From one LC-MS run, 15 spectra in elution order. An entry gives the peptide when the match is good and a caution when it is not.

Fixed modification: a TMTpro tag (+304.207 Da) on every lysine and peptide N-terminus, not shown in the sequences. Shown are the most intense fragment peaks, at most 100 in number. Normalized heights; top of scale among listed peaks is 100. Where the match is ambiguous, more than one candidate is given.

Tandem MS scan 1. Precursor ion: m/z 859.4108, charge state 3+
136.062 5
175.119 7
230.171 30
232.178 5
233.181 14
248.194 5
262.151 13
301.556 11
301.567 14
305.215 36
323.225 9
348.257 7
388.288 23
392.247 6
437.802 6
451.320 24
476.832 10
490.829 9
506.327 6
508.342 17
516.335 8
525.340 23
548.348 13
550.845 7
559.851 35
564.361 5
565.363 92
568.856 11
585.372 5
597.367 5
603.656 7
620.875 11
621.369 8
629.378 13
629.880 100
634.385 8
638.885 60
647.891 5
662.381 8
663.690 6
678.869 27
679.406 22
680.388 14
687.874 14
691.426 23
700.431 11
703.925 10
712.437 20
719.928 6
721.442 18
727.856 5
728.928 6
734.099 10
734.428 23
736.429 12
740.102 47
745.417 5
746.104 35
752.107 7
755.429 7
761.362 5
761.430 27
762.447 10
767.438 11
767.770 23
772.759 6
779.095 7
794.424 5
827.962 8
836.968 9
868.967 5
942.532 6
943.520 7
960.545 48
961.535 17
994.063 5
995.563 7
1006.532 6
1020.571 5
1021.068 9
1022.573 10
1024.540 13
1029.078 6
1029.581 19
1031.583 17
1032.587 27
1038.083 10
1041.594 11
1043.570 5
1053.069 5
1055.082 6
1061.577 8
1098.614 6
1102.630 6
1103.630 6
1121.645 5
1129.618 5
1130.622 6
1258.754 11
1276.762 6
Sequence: SRKS[+79.9663]SGT[+79.9663]PT[+79.9663]M[+15.9949]NGGK - probable, 85% or SRKSS[+79.9663]GT[+79.9663]PT[+79.9663]M[+15.9949]NGGK - outside chance, 5% or SRKS[+79.9663]S[+79.9663]GT[+79.9663]PTM[+15.9949]NGGK - outside chance, 5%
The peaks do not settle the modification site.
Mass error: +0.6 ppm
Neutral mass: 2575.211 Da
Fragment ions (first sequence):
451.320	y1
508.342	y2
565.363	y3
679.406	y4
392.247	b1
548.348	b2
490.829	b3++
662.381	y4-NH3
762.447	y5-CH4SO
1006.532	y7-H3PO4
1130.622	b4-NH3
525.340	b4-H3PO4++
568.856	b5-H3PO4++
597.367	b6-H3PO4++
687.874	b7-H3PO4++
727.856	b7-H2O++
305.215	whole tag

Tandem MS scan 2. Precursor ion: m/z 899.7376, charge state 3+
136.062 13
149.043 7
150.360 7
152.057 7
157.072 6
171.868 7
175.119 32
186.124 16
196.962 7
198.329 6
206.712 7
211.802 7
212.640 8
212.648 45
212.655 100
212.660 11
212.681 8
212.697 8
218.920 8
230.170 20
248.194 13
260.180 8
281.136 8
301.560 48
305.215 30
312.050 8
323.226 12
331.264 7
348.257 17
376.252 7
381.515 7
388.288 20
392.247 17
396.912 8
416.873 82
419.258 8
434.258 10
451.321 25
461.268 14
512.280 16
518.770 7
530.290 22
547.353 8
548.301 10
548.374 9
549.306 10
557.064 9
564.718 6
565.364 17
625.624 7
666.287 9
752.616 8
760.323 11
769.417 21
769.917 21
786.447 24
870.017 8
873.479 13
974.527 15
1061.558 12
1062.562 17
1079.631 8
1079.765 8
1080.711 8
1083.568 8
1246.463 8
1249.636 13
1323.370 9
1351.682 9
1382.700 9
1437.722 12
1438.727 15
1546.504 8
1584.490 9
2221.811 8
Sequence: SS[+79.9663]S[+79.9663]PGAGGGHSTSTSTSPATTLQR with an M+1 precursor - uncertain, 45% or SSS[+79.9663]PGAGGGHS[+79.9663]TSTSTSPATTLQR with an M+1 precursor - outside chance, 15% or SSS[+79.9663]PGAGGGHST[+79.9663]STSTSPATTLQR with an M+1 precursor - outside chance, 10% or SS[+79.9663]SPGAGGGHS[+79.9663]TSTSTSPATTLQR with an M+1 precursor - outside chance, 5%
The peaks do not settle the modification site.
Neutral mass: 2696.191 Da (M+1 peak)
Fragment ions (first sequence):
175.119	y1
786.447	y7
873.479	y8
974.527	y9
1061.558	y10
1249.636	y12
1437.722	y14
392.247	b1
769.417	y7-NH3
461.268	b2-H3PO4
305.215	whole tag
1062.562	y10 M+1
1438.727	y14 M+1

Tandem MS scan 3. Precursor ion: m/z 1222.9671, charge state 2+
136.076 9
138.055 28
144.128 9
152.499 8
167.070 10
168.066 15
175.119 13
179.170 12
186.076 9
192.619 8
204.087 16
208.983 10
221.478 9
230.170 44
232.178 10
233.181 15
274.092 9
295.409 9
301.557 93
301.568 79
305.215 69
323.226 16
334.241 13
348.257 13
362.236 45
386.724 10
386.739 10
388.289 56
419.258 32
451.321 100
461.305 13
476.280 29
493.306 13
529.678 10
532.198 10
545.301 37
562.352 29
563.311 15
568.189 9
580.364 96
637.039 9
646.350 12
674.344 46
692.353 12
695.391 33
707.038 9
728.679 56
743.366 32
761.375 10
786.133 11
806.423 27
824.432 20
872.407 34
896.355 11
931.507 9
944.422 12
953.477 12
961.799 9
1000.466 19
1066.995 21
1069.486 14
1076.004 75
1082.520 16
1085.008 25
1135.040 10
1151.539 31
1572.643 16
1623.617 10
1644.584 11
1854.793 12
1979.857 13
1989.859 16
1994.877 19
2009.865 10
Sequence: unidentified
Neutral mass: 2443.920 Da

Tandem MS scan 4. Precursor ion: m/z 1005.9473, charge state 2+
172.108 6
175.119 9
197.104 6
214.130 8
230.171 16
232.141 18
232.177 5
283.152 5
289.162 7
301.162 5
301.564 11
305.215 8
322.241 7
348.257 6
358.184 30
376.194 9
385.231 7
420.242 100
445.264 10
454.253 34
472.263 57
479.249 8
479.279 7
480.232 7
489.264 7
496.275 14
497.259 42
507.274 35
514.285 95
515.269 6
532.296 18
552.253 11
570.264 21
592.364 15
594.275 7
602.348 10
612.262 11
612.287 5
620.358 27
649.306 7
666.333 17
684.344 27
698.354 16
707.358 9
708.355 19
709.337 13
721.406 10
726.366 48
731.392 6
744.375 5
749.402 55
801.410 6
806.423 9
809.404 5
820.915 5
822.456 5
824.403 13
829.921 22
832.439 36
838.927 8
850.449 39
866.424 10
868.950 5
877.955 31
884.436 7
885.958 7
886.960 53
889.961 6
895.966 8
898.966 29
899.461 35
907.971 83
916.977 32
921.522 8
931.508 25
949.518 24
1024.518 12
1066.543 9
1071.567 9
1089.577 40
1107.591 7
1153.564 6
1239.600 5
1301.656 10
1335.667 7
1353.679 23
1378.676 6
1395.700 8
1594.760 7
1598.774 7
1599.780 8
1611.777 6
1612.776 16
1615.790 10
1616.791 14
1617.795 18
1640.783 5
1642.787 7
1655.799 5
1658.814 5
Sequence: N[+0.9840]S[+79.9663]LETVGTPDS[+79.9663]GRGR - favoured, 65%
Neutral mass: 2009.880 Da
Fragment ions:
175.119	y1
232.141	y2
445.264	y4
612.262	y5
420.242	b1
214.130	y2-H2O
514.285	y5-H3PO4
726.366	y7-H3PO4
884.436	y9-H3PO4
489.264	b2-H3PO4
602.348	b3-H3PO4
731.392	b4-H3PO4
832.439	b5-H3PO4
931.508	b6-H3PO4
1089.577	b8-H3PO4
1301.656	b10-H3PO4
305.215	whole tag

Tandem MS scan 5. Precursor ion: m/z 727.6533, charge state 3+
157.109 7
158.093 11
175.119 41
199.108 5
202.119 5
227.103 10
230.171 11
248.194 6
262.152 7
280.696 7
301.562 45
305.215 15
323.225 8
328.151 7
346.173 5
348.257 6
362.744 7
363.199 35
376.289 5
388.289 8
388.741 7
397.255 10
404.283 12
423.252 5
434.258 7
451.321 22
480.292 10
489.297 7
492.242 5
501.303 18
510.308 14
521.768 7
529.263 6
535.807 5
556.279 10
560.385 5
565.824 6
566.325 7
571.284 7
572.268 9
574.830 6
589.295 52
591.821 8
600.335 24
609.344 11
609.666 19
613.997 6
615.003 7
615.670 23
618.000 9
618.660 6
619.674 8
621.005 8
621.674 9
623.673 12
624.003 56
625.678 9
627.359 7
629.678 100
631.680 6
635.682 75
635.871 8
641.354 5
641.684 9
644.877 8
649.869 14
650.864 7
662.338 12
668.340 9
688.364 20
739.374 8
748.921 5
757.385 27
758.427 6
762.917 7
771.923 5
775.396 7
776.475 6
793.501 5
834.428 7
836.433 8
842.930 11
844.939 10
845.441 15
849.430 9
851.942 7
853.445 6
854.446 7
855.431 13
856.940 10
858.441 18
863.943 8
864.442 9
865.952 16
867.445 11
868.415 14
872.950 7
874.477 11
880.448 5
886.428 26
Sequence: VRFS[+79.9663]S[+79.9663]RES[+79.9663]VPETSR - probable, 95%
Mass error: -0.4 ppm
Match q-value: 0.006
Neutral mass: 2179.938 Da
Fragment ions:
175.119	y1
262.152	y2
363.199	y3
492.242	y4
589.295	y5
688.364	y6
404.283	b1
560.385	b2
280.696	b2++
157.109	y1-H2O
158.093	y1-NH3
346.173	y3-NH3
571.284	y5-H2O
572.268	y5-NH3
757.385	y7-H3PO4
886.428	y8-H3PO4
521.768	y9-H3PO4++
776.475	b4-H3PO4
388.741	b4-H3PO4++
376.289	a1
328.151	int. PET
305.215	whole tag

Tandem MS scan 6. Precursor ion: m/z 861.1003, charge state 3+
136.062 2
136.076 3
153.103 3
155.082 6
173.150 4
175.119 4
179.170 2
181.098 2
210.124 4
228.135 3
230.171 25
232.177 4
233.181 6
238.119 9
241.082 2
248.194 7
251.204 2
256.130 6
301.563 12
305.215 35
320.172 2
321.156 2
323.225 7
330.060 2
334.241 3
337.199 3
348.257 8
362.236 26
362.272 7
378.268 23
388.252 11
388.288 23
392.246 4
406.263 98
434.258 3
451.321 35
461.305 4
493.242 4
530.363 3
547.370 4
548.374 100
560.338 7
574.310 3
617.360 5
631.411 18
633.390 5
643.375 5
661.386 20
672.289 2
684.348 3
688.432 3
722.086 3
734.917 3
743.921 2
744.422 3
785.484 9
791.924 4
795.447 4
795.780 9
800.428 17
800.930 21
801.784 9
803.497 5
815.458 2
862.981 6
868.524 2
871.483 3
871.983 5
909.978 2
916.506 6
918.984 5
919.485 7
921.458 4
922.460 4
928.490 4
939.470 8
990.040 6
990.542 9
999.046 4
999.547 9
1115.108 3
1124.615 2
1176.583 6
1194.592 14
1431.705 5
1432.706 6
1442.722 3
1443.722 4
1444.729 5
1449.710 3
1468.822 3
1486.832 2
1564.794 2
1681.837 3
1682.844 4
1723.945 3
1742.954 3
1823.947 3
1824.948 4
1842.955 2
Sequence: TPGTPGT[+79.9663]PSYPRTPGT[+79.9663]PK with an M+1 precursor - uncertain, 45% or TPGTPGTPSYPRT[+79.9663]PGT[+79.9663]PK with an M+1 precursor - outside chance, 35% or TPGTPGT[+79.9663]PSYPRT[+79.9663]PGTPK with an M+1 precursor - outside chance, 5%
The peaks do not settle the modification site.
Neutral mass: 2580.279 Da (M+1 peak)
Fragment ions (first sequence):
451.321	y1
548.374	y2
406.263	b1
560.338	b3
661.386	b4
815.458	b6
530.363	y2-H2O
631.411	y3-H3PO4
688.432	y4-H3PO4
785.484	y5-H3PO4
1486.832	y11-H3PO4
743.921	y11-H3PO4++
643.375	b4-H2O
800.428	b13-H3PO4++
378.268	a1
633.390	a4
155.082	int. PG
238.119	int. PGT-H2O
256.130	int. PGT
136.076	immonium Y
305.215	whole tag
744.422	y11-H3PO4++ M+1
800.930	b13-H3PO4++ M+1

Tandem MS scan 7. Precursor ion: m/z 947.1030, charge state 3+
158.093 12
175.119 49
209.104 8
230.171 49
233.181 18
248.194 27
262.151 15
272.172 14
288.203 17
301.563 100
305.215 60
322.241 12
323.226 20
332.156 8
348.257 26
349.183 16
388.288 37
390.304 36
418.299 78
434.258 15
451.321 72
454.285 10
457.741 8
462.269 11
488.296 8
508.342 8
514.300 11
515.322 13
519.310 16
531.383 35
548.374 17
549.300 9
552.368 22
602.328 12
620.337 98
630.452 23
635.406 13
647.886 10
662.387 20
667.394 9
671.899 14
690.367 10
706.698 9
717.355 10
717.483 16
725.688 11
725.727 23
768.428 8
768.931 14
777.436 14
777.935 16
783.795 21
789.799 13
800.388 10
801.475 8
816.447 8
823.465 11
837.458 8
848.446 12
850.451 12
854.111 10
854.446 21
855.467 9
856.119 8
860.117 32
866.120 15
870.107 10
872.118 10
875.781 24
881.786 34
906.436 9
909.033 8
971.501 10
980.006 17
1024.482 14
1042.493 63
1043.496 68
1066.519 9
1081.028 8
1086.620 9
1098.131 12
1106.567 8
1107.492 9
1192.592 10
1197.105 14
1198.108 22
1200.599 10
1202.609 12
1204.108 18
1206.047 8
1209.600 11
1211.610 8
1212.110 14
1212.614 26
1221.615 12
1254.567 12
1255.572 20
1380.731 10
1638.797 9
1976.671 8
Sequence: ILVSSS[+79.9663]RPQSPDHM[+15.9949]S[+79.9663]DASISSR with an M+2 precursor - uncertain, 50% or ILVSS[+79.9663]SRPQSPDHM[+15.9949]S[+79.9663]DASISSR with an M+2 precursor - outside chance, 35% or ILVSSS[+79.9663]RPQS[+79.9663]PDHM[+15.9949]SDASISSR with an M+2 precursor - outside chance, 5%
The peaks do not settle the modification site.
Neutral mass: 2838.287 Da (M+2 peak)
Fragment ions (first sequence):
175.119	y1
262.151	y2
349.183	y3
462.269	y4
549.300	y5
620.337	y6
418.299	b1
531.383	b2
630.452	b3
717.483	b4
158.093	y1-NH3
332.156	y3-NH3
602.328	y6-H2O
717.355	y7-H2O
515.322	b7-H3PO4++
777.436	b12-H3PO4++
390.304	a1
305.215	whole tag
777.935	b12-H3PO4++ M+1

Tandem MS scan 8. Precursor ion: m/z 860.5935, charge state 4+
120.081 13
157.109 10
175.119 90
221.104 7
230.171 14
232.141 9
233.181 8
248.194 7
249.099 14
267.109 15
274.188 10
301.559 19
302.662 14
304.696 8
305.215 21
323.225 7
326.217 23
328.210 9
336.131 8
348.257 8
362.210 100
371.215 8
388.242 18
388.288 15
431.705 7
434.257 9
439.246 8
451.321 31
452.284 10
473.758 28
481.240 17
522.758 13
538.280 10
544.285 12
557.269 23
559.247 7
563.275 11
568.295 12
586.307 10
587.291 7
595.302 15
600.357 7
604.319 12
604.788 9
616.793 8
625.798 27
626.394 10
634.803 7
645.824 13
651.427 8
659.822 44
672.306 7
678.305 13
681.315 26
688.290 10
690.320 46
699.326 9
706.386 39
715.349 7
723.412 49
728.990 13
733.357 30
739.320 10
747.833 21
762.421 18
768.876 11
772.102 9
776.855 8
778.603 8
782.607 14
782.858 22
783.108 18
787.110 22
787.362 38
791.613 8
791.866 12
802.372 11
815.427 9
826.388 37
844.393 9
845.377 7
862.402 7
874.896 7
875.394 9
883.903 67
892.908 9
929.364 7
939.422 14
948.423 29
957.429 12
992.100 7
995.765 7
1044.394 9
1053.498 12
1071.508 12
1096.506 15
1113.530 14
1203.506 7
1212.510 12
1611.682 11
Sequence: FRDPGS[+79.9663]ENEFADDEHS[+79.9663]T[+79.9663]VEESEGRR - secure, 98%
Mass error: +1.4 ppm
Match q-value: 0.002
Neutral mass: 3438.345 Da
Fragment ions:
175.119	y1
388.242	y3
604.319	y5
302.662	y5++
733.357	y6
862.402	y7
431.705	y7++
481.240	y8++
452.284	b1
304.696	b2++
723.412	b3
362.210	b3++
439.246	b5++
157.109	y1-H2O
371.215	y3-NH3
586.307	y5-H2O
587.291	y5-NH3
715.349	y6-H2O
844.393	y7-H2O
845.377	y7-NH3
522.758	y9-H3PO4++
706.386	b3-NH3
473.758	b6-H3PO4++
538.280	b7-H3PO4++
595.302	b8-H3PO4++
659.822	b9-H3PO4++
768.876	b11-H3PO4++
826.388	b12-H3PO4++
883.903	b13-H3PO4++
948.423	b14-H3PO4++
249.099	int. EH-H2O
267.109	int. EH
120.081	immonium F
305.215	whole tag

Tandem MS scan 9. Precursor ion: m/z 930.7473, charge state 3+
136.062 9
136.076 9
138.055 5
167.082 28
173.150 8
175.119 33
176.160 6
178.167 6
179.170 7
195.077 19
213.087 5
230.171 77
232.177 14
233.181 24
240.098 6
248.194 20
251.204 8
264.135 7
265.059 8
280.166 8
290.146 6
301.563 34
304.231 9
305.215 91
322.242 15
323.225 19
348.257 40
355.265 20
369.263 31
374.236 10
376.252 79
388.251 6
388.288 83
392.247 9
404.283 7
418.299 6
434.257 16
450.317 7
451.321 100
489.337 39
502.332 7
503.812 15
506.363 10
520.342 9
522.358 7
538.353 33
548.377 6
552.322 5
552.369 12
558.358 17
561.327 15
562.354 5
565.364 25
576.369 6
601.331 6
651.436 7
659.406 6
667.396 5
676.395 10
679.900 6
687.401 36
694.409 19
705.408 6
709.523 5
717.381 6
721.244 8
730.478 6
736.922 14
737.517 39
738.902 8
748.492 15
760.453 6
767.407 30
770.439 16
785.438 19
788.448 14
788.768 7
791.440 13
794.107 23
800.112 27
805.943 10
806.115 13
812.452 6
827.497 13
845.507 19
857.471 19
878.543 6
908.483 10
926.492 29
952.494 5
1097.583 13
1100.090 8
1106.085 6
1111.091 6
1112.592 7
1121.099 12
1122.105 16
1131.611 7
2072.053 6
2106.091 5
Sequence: ALSET[+79.9663]S[+79.9663]S[+79.9663]NKS[+79.9663]YENK - secure, 98%
Mass error: +0.5 ppm
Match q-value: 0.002
Neutral mass: 2789.220 Da
Fragment ions:
451.321	y1
565.364	y2
694.409	y3
857.471	y4
376.252	b1
489.337	b2
576.369	b3
705.408	b4
676.395	y3-H2O
926.492	y5-H3PO4
679.900	y6-H3PO4++
736.922	y7-H3PO4++
558.358	b3-H2O
687.401	b4-H2O
788.448	b5-H3PO4
348.257	a1
548.377	a3
136.076	immonium Y
305.215	whole tag

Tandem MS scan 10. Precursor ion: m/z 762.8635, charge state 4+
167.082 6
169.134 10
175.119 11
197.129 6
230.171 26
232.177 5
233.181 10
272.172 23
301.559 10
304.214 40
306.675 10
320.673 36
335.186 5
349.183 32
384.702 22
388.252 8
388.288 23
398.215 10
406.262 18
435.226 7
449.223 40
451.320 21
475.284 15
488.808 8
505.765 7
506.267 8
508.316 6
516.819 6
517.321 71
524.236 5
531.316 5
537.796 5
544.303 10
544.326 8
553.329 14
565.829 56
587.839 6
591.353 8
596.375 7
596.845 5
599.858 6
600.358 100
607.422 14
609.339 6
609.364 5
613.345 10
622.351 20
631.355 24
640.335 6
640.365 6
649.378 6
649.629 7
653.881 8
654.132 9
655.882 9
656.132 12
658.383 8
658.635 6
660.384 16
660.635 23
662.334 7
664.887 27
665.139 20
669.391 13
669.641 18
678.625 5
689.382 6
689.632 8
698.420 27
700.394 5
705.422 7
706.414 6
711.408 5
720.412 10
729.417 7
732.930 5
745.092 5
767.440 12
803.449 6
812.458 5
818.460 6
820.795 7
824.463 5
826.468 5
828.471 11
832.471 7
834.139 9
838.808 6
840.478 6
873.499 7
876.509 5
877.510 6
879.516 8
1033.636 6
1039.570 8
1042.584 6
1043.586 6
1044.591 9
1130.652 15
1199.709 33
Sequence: TS[+79.9663]S[+79.9663]KESS[+79.9663]PVPS[+79.9663]PTLDRK - uncertain, 60% or TS[+79.9663]SKES[+79.9663]S[+79.9663]PVPS[+79.9663]PTLDRK - outside chance, 10% or TS[+79.9663]S[+79.9663]KES[+79.9663]SPVPS[+79.9663]PTLDRK - outside chance, 10%
The peaks do not settle the modification site.
Neutral mass: 3047.425 Da
Fragment ions (first sequence):
451.320	y1
607.422	y2
304.214	y2++
1033.636	y6
517.321	y6++
406.262	b1
705.422	y3-NH3
508.316	y6-H2O++
1199.709	y8-H3PO4
600.358	y8-H3PO4++
640.335	y8-H2O++
698.420	y10-H3PO4++
475.284	b2-H3PO4
537.796	b4-H3PO4++

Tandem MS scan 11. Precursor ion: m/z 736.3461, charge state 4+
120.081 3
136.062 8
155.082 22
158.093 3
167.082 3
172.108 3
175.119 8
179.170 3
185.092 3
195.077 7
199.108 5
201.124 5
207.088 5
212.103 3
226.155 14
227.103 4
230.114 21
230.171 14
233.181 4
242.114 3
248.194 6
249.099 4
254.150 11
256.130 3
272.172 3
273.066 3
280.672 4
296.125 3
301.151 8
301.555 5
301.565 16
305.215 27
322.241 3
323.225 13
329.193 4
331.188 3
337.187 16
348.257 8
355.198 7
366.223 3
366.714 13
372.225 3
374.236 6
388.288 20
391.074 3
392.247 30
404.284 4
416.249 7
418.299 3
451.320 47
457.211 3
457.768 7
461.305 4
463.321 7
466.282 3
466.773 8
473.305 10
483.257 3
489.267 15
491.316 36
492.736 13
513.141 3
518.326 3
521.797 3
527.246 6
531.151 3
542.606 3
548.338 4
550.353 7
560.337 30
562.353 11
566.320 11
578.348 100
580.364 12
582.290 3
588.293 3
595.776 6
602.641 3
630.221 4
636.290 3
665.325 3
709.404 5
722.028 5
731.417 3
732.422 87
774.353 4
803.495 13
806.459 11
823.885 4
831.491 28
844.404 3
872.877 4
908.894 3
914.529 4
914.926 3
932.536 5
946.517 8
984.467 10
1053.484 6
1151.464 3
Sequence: no reliable match
Neutral mass: 2941.355 Da

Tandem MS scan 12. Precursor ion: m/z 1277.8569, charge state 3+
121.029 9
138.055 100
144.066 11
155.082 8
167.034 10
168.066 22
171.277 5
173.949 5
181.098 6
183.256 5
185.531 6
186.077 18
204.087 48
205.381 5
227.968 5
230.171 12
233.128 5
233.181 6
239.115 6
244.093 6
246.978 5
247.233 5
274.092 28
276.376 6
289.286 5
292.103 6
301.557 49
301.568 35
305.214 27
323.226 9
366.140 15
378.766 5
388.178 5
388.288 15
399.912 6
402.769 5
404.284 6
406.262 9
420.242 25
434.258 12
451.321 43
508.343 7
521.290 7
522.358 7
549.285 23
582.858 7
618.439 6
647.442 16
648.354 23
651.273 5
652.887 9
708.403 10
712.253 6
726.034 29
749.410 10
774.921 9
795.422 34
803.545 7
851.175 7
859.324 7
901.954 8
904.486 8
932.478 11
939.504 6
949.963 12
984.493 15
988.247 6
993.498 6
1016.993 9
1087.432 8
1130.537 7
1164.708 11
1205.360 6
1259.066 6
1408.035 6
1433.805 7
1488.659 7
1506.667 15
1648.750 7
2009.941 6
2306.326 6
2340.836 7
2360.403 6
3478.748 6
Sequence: DEVFHTDQDDPS[+79.9663]S[+79.9663]S[+79.9663]DDEGM[+15.9949]PYTRPVK - uncertain, 55% or DEVFHT[+79.9663]DQDDPS[+79.9663]SS[+79.9663]DDEGM[+15.9949]PYTRPVK - outside chance, 10% or DEVFHT[+79.9663]DQDDPS[+79.9663]S[+79.9663]SDDEGM[+15.9949]PYTRPVK - outside chance, 10% or DEVFHT[+79.9663]DQDDPSS[+79.9663]S[+79.9663]DDEGM[+15.9949]PYTRPVK - outside chance, 10%
The peaks do not settle the modification site.
Neutral mass: 3830.549 Da
Fragment ions (first sequence):
451.321	y1
647.442	y3
803.545	y4
1164.708	y7
582.858	y7++
749.410	y10++
420.242	b1
549.285	b2
648.354	b3
795.422	b4
932.478	b5
1506.667	b10
1433.805	y10-CH4SO
1130.537	b7-H2O
1488.659	b10-H2O
521.290	a2
904.486	a5
305.214	whole tag

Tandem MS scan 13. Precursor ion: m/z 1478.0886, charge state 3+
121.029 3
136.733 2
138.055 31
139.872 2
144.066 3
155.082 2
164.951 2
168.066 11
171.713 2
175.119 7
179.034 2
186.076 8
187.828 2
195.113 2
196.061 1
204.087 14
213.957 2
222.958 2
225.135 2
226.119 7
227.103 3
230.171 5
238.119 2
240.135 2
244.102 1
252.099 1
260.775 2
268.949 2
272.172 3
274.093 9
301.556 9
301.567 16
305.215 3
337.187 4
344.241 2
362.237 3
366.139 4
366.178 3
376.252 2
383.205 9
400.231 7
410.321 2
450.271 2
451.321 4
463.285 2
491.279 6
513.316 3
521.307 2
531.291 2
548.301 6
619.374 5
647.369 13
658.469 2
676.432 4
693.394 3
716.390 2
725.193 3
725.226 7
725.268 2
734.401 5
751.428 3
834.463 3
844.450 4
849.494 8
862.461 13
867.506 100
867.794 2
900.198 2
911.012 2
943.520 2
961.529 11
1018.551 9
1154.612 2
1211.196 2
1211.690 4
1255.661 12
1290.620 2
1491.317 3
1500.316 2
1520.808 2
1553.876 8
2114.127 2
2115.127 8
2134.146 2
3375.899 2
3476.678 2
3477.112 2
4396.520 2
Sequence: GEGVSQVGPGT[+79.9663]PPAPES[+79.9663]PRKPISGVQGNDPGISLPQR with an M+1 precursor - uncertain, 60% or GEGVSQVGPGT[+79.9663]PPAPESPRKPIS[+79.9663]GVQGNDPGISLPQR with an M+1 precursor - outside chance, 30%
The peaks do not settle the modification site.
Neutral mass: 4431.244 Da (M+1 peak)
Fragment ions (first sequence):
175.119	y1
400.231	y3
513.316	y4
867.506	y8
362.237	b1
491.279	b2
548.301	b3
647.369	b4
734.401	b5
862.461	b6
961.529	b7
1018.551	b8
383.205	y3-NH3
849.494	y8-H2O
716.390	b5-H2O
844.450	b6-H2O
943.520	b7-H2O
1154.612	b10-H2O
1255.661	b11-H3PO4
1520.808	b14-H3PO4
463.285	a2
619.374	a4
834.463	a6
155.082	int. GP
195.113	int. PP
226.119	int. PQ
227.103	int. PE
305.215	whole tag

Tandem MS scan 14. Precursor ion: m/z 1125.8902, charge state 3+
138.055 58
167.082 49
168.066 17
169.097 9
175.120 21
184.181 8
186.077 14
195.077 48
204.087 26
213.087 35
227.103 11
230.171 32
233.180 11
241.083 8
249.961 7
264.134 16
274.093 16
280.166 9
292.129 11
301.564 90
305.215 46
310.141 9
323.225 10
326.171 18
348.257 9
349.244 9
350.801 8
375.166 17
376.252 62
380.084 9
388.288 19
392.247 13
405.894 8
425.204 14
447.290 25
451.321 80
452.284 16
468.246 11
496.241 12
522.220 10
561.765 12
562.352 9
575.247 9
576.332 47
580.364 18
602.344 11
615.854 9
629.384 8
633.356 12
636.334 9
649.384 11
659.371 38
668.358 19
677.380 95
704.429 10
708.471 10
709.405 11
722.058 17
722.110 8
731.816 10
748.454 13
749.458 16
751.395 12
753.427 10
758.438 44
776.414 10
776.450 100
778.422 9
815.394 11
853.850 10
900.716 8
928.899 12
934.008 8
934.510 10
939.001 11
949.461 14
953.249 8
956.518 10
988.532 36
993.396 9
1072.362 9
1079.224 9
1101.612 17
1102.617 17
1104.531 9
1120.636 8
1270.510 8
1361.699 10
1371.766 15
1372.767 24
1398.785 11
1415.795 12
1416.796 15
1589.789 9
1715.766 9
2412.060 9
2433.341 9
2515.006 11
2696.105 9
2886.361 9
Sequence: AAETVPDLPS[+79.9663]PPT[+79.9663]EAPAPASNTSTRK with an M+2 precursor - outside chance, 35% or AAETVPDLPS[+79.9663]PPT[+79.9663]EAPAPASN[+0.9840]TSTRK with an M+1 precursor - outside chance, 15% or AAETVPDLPS[+79.9663]PPTEAPAPAS[+79.9663]NTSTRK with an M+2 precursor - outside chance, 15% or AAETVPDLPS[+79.9663]PPTEAPAPASNTS[+79.9663]TRK with an M+2 precursor - outside chance, 10%
Neutral mass: 3374.649 Da (M+2 peak)
Fragment ions (first sequence):
451.321	y1
708.471	y3
633.356	y9++
376.252	b1
447.290	b2
576.332	b3
677.380	b4
776.450	b5
988.532	b7
1101.612	b8
1415.795	y11-H2O
659.371	b4-H2O
758.438	b5-H2O
348.257	a1
649.384	a4
748.454	a5
326.171	int. PDL
305.215	whole tag
749.458	a5 M+1
1102.617	b8 M+1
1416.796	y11-H2O M+1

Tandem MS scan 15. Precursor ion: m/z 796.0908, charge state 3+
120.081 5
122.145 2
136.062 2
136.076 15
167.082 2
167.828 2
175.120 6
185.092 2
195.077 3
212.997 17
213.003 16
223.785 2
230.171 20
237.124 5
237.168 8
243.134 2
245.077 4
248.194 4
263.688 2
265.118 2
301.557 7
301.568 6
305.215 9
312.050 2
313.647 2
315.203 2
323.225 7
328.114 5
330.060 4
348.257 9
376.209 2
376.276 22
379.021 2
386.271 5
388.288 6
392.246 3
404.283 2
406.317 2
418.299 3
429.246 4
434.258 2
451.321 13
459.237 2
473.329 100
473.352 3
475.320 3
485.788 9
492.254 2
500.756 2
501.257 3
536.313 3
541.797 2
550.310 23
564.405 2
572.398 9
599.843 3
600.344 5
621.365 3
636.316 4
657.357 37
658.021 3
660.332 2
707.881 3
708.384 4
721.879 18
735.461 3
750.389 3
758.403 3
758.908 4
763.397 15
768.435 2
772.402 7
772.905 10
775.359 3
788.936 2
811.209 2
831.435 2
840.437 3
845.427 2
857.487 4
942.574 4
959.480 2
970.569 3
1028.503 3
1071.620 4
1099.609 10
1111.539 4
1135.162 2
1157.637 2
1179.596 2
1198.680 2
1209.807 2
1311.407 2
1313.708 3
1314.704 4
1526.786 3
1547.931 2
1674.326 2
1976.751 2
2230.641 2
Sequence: unidentified
Neutral mass: 2385.251 Da

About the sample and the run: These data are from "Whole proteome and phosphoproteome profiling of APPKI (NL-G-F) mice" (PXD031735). Organism of origin: Mus musculus. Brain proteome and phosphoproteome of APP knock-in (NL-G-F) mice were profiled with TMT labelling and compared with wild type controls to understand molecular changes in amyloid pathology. The sample: material: brain. The sample was digested using trypsin. Instrument and fragmentation method: Q Exactive HF, HCD.